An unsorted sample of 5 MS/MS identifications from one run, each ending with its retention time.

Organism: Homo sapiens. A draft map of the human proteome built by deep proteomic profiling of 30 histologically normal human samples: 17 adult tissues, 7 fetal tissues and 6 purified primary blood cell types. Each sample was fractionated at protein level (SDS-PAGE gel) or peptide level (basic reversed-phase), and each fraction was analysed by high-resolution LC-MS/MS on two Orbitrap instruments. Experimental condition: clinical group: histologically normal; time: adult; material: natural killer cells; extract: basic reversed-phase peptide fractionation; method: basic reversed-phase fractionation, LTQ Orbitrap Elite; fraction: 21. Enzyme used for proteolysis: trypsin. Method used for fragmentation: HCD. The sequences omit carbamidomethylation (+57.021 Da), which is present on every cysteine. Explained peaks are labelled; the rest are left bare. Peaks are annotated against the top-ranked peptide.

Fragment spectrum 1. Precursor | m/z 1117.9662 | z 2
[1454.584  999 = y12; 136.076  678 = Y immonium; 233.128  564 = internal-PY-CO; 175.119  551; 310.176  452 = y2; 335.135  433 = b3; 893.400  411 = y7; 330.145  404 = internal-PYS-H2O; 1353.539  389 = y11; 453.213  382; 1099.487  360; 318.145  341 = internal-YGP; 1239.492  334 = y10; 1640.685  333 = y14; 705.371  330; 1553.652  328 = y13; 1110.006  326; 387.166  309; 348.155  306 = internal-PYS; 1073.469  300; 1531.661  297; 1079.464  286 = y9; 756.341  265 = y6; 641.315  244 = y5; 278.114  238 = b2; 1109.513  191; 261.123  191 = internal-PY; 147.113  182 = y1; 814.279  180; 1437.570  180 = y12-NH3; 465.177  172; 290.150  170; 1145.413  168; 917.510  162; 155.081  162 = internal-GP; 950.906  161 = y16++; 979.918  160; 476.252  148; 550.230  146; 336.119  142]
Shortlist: {"[Carbamyl]-AYGPYSVTNCGEHDTTEYK": "almost certain"}
tR = 38.0 min

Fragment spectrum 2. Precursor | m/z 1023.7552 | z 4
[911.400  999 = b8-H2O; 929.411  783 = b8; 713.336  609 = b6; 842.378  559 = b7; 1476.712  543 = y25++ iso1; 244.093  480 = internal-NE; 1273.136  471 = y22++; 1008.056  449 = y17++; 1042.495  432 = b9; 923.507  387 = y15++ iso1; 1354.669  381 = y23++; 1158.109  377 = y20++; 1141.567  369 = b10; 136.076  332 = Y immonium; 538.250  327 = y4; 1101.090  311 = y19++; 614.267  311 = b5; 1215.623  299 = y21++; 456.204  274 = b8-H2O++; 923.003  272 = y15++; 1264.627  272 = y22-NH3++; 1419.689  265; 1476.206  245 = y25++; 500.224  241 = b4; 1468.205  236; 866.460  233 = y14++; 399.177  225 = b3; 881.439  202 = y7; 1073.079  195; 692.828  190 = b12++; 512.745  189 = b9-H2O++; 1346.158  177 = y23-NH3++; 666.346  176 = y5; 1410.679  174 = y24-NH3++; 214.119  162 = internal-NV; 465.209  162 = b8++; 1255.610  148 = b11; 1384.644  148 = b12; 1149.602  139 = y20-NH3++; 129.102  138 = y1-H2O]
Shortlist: {"[Carbamyl]-FAHTNVESLVNEYDDNGEGIILFRPSHLTNKFEDK": "almost certain"}
tR = 74.1 min

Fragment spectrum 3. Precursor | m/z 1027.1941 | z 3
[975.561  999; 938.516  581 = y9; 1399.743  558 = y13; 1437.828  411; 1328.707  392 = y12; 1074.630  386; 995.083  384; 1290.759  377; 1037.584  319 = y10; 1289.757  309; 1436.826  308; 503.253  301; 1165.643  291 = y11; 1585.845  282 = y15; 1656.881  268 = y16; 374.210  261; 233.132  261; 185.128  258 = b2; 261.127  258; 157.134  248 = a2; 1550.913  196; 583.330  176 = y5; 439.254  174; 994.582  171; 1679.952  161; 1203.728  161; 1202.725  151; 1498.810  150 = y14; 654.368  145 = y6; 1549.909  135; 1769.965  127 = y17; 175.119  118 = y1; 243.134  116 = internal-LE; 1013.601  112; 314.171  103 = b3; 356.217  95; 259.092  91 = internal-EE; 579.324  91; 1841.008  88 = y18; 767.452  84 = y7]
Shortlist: {"ALEETM[Oxidation]AFTTQALASVAYQVGNLAGHTLR": "almost certain"}
tR = 76.5 min

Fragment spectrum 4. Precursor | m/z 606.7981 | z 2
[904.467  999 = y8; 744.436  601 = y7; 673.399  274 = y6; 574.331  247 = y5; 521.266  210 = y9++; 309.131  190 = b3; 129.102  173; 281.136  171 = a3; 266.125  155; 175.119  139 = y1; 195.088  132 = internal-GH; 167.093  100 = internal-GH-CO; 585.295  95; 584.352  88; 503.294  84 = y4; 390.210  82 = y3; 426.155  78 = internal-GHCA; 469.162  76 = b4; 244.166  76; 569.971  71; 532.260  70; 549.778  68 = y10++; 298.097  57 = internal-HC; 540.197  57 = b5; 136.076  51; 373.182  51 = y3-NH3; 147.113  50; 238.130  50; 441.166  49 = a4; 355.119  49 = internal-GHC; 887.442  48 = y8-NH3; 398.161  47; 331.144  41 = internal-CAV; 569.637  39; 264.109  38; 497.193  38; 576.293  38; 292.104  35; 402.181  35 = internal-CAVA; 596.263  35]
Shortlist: {"[Carbamyl]-AGHCAVAINTR": "almost certain"}
tR = 19.9 min

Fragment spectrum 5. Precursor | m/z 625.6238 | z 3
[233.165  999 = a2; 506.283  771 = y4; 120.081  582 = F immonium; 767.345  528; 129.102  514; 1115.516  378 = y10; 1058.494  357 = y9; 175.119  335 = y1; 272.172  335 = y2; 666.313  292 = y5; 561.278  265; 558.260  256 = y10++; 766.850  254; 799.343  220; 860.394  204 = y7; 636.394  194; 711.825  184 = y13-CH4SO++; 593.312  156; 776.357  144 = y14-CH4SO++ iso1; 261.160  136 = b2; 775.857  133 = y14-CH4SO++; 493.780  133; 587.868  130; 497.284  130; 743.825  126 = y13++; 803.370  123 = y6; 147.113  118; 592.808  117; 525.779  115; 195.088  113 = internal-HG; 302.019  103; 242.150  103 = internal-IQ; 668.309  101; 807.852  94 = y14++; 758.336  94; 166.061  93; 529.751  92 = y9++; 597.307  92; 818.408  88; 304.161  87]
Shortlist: {"FIQSM[Oxidation]HGPTGHCPHPR": "almost certain"}
tR = 13.0 min